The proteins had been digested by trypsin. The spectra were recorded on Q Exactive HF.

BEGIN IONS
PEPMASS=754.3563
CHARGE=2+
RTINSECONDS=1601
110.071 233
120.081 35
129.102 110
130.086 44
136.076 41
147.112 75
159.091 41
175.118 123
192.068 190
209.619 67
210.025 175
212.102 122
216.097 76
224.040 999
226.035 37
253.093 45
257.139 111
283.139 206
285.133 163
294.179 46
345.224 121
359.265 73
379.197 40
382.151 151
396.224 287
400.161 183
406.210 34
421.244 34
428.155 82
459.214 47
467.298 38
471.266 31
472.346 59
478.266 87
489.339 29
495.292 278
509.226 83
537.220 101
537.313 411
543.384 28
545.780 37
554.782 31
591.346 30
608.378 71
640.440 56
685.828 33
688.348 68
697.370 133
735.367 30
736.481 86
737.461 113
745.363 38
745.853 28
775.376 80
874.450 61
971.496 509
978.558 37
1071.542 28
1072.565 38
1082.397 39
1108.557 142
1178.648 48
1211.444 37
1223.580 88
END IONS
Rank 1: HFDHPVSPMDVAR
Chance of being right: 99%
Modifications: none
Theoretical neutral mass: 1506.7038 Da
Precursor error: -3.8 ppm
Matched intensity: 34%
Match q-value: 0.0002
Neutral mass: 1506.698 Da
Residues whose order the peaks leave open: M9-D10, V11-A12
Identified fragments: 110.071: imm. H; 120.081: imm. F; 175.118: y1+; 257.139: a2+; 285.133: b2+; 345.224: y3+; 382.151: b3-H2O+; 400.161: b3+; 459.214: b8++; 509.226: a4+; 537.220: b4+; 545.780: y10-H2O++; 554.782: y10++; 685.828: y12++; 688.348: y6+; 775.376: y7+; 874.450: y8+; 971.496: y9+; 1108.557: y10+; 1223.580: y11+